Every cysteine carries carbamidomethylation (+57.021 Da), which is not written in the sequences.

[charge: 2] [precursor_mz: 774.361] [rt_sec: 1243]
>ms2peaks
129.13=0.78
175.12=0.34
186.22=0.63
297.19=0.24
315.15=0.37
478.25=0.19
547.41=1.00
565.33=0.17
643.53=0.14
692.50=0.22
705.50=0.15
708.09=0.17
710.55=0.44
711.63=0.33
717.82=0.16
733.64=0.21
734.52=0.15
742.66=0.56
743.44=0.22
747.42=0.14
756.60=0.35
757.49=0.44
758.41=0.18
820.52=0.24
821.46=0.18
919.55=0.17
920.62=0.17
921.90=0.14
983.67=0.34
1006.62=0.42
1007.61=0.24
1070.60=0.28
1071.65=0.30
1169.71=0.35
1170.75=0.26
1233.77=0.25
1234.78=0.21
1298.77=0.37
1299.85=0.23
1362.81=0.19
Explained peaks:
175.12  y1
692.50  y5
820.52  y6
983.67  y7
1070.60  y8
1233.77  y9
1362.81  y10
186.22  b2
315.15  b3
478.25  b4
565.33  b5
297.19  b3-H2O
547.41  b5-H2O
710.55  b6-H2O
1234.78  y9 iso1
Peptide call: GKEYSYQEM[+15.9949]LQR
Certainty: 0.99
PTMs: oxidation on M9
Elemental formula: C66H102N18O23S
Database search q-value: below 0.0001
Species: Toxoplasma gondii
Observed mass: 1546.707 Da
Residues whose order the peaks leave open: G1-K2, E8-Q11

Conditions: The sample under study is from Toxoplasma gondii. Protease: trypsin. Spectrometer: Orbitrap Eclipse. Fragments were measured at unit resolution, so match them within 0.5 m/z.